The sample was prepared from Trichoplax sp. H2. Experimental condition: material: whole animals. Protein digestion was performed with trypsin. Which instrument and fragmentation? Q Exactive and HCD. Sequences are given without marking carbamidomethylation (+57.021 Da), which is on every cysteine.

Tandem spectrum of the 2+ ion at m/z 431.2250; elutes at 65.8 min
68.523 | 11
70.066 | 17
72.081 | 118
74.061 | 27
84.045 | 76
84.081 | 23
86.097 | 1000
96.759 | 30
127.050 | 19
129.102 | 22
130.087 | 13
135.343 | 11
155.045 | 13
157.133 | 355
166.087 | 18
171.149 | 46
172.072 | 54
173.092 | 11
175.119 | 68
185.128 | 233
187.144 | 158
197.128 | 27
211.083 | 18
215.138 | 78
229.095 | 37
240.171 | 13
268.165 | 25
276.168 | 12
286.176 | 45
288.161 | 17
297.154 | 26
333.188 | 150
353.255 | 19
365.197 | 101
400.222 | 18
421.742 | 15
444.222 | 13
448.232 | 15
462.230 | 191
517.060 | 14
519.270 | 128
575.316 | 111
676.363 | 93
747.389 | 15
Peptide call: AQSLEASR
Certainty: 0.70
Also possible: GNGIACIR at M+1 - 0.10; other - 0.20
More than one sequence is compatible with the scan.
Peak annotations for the leading candidate:
- y1, 175.119
- y3, 333.188
- y4, 462.230
- y5, 575.316
- y5^2, 288.161
- b4, 400.222
- y4-H2O, 444.222
- Imm-E-H2O, 84.045
- Imm-L/I, 86.097